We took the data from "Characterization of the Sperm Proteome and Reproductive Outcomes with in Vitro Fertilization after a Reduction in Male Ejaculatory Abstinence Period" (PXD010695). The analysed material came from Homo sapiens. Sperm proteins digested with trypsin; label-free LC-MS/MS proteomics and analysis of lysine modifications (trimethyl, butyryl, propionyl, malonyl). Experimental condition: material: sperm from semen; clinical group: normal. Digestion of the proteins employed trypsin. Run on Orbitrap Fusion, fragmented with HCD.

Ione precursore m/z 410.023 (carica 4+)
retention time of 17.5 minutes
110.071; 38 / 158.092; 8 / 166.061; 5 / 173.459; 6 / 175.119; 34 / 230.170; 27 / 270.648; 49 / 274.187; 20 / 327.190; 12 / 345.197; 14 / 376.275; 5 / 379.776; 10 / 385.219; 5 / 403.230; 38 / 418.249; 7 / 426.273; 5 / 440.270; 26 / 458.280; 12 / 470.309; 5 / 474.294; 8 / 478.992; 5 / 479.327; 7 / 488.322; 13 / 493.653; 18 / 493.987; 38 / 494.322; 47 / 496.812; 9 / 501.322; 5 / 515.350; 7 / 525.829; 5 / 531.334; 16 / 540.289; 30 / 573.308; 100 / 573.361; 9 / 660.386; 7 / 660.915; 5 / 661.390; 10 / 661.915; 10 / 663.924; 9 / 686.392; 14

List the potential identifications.
(tmt)-K(tmt)YEIIK(tmt)R
Assignment confidence: fairly high

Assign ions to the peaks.
- 175.119: y1 +R
- 379.776: y4++ +IIK(tmt)
- 525.829: y6++ +YE
- 440.270: b3++ +(tmt)-K(tmt)YE
- 496.812: b4++ +I
- 488.322: b6+++ +IK(tmt)
- 158.092: y1-NH3
- 515.350: y2-NH3
- 230.170: whole tag

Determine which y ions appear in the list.
y1, y4 and y6.

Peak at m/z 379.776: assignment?
m/z 379.776 represents y4++, namely the last 4 residues (IIKR), charge 2+.

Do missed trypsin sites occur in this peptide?
Cleavage was missed after K1 and K6, for a total of 2.

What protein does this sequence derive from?
NudC domain-containing protein 1 (NUDCD1, Q96RS6), residues 217 to 223.